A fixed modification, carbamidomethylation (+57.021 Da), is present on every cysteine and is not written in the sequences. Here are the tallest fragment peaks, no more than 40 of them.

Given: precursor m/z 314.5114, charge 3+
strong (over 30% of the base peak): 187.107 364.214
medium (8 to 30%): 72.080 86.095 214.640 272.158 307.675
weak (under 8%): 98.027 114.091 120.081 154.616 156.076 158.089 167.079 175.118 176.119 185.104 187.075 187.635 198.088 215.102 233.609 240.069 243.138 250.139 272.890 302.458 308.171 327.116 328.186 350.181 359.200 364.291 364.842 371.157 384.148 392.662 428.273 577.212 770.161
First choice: DVLADRPR
Assignment confidence: 99%
Theoretical neutral mass: 940.5090 Da
Precursor mass error: +3.5 ppm
Explained intensity: 70%
Bond coverage: 5 of 7
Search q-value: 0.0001
Source protein: Heme-binding protein (HFX_1953, I3R5Y9)
Neutral mass: 940.512 Da
Matched peaks:
364.21 y6(2+)
187.11 a2
72.08 imm V
307.68 y5(2+)
214.64 y3(2+)
272.16 y4(2+)
86.10 imm L/I
215.10 b2
158.09 y1-NH3
428.27 y3
328.19 b3
175.12 y1

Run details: The sample material stems from Haloferax mediterranei ATCC 33500. Recorded for this sample: strain: R-4 (ATCC 33500); material: membrane fraction (detergent micelles); genotype: wild type; treatment: anaerobic with 50 mM nitrate (denitrifying); time: 6 days anaerobic incubation; medium: 20% salt water with 0.5% yeast extract; extract: Triton X-100 solubilised membrane proteins; method: reversed-phase peptide LC, positive ESI QTOF, Auto MS/MS. Digest: trypsin. Acquired with CID fragmentation.